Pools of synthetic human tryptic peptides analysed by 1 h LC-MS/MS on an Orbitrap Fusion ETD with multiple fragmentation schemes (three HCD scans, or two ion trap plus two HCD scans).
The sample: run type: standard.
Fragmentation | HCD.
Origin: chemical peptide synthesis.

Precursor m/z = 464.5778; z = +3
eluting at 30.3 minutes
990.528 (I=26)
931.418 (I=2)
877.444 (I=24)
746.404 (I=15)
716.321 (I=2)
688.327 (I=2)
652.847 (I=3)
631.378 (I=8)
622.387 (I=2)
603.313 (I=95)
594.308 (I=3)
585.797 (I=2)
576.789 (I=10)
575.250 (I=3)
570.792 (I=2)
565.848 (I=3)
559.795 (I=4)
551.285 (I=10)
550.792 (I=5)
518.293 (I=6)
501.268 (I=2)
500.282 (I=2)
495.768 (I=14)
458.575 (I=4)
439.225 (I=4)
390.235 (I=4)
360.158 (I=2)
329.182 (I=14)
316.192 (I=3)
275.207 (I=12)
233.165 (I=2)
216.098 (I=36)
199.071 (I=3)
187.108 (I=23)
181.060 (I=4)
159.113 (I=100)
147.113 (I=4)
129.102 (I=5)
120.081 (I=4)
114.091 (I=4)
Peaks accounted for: 159.113 [a2], 603.313 [y10 2+], 216.098 [int SQ], 990.528 [y8], 877.444 [y7], 187.108 [b2], 746.404 [y6], 329.182 [int SQL], 495.768 [y8 2+], 275.207 [y2], 551.285 [y9-NH3 2+], 631.378 [y5], 518.293 [y4], 129.102 [y1-H2O], 550.792 [y9-H2O 2+], 458.575 [p-H2O 3+], 147.113 [y1], 559.795 [y9 2+], 390.235 [y3], 439.225 [y7 2+], 316.192 [y5 2+], 652.847 [y11 2+], 594.308 [y10-H2O 2+], 501.268 [y4-NH3], 360.158 [int LMD], 500.282 [y4-H2O]
Top hit: SVSQLMDIQDKK
Reliability: confident, 99%
Modified residues: none | Elemental formula: C58H102N16O21S | Calculated monoisotopic mass: 1390.7126 Da | Mass error: -0.7 ppm | Intensity explained: 91% | Bonds covered: 11 of 11 | Stretches of unproven order: none